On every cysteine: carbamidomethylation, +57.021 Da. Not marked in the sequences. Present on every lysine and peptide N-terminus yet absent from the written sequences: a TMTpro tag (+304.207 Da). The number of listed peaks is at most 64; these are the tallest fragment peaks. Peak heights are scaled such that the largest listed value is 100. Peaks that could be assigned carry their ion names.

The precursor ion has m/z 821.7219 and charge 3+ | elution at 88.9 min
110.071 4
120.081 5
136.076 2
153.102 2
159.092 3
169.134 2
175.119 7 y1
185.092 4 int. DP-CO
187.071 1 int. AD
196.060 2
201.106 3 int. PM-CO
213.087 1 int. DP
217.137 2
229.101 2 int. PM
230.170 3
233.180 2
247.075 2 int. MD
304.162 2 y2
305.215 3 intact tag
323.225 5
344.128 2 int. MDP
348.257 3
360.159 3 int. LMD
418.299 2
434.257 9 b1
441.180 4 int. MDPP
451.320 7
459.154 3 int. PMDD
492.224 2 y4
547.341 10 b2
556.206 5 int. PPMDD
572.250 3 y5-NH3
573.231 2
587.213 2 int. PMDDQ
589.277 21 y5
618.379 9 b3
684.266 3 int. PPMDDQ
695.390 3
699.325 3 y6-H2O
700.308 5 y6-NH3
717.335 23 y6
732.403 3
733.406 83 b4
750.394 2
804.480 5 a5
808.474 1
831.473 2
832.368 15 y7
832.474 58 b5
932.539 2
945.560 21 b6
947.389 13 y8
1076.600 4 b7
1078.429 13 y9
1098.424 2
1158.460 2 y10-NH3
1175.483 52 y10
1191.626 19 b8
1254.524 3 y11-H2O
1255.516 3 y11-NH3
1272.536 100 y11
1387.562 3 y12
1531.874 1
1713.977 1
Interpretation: ELADVLMDPPMDDQPGMER - high
Modified residues: only the fixed ones | Chemical formula: C97[13C]7H168N24[15N]2O36S3 | Monoisotopic mass: 2462.1452 Da | Precursor error: -0.5 ppm | Intensity explained: 90% | Measured neutral mass: 2462.144 Da | Residues whose order the peaks leave open: G16-M17

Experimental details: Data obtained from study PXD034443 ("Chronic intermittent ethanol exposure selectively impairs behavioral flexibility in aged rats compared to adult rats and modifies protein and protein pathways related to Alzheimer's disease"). The sample derives from Rattus norvegicus. Conditions of this sample: material: hippocampus; time: aged (70 weeks old at start); tmt mix: ethanol gavage and water gavage rats; fraction: 11. Digest: trypsin. Instrument used: Q Exactive HF.